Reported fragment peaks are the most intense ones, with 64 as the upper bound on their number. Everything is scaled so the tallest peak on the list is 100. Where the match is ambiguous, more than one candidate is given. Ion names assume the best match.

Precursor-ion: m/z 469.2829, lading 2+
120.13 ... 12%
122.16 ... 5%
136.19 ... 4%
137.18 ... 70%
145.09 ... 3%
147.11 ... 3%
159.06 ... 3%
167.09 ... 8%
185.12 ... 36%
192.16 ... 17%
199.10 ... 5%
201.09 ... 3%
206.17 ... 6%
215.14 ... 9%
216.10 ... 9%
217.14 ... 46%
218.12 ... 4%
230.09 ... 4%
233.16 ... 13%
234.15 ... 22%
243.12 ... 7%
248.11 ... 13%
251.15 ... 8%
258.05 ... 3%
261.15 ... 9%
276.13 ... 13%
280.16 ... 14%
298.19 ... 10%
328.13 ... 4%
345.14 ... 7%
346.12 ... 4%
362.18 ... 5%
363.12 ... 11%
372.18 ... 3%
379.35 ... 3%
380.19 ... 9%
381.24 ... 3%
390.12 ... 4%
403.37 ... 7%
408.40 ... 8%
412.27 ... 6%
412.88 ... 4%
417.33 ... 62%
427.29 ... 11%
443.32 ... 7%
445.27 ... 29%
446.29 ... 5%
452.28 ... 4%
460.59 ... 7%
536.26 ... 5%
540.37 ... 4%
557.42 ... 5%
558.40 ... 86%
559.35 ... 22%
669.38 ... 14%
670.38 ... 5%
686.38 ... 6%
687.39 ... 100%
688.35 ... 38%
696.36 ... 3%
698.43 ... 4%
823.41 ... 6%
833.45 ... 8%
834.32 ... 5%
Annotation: 185.12 y1+ +R[+10.0083] | 298.19 y2+ +L | 445.27 y3+ +F | 558.40 y4+ +I | 687.39 y5+ +E | 823.41 y6+ +K[+8.0142] | 412.27 y6++ | 251.15 b2+ +NK[+8.0142] | 380.19 b3+ +E | 167.09 y1-H2O+ | 280.16 y2-H2O+ | 427.29 y3-H2O+ | 540.37 y4-H2O+ | 669.38 y5-H2O+ | 233.16 b2-H2O+ | 234.15 b2-NH3+ | 362.18 b3-H2O+ | 363.12 b3-NH3+ | 120.13 immonium F | 381.24 b3+ isotope | 446.29 y3+ isotope | 559.35 y4+ isotope | 688.35 y5+ isotope
Peptide call: NK[+8.0142]EIFLR[+10.0083]
Match confidence: 0.99
Mods: a heavy SILAC label on K2 and a heavy SILAC label on R7
Monoisotopic mass: 936.5512 Da
Error: +0.1 ppm
Backbone bonds with an ion: 6 of 6
Order taken from the database: none

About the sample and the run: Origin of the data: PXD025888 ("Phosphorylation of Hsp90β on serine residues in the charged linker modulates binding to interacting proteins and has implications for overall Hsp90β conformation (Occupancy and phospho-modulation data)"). The sample analysed here came from Homo sapiens. MS used: Orbitrap Fusion. Fragments were measured at unit resolution, so match them within 0.5 m/z.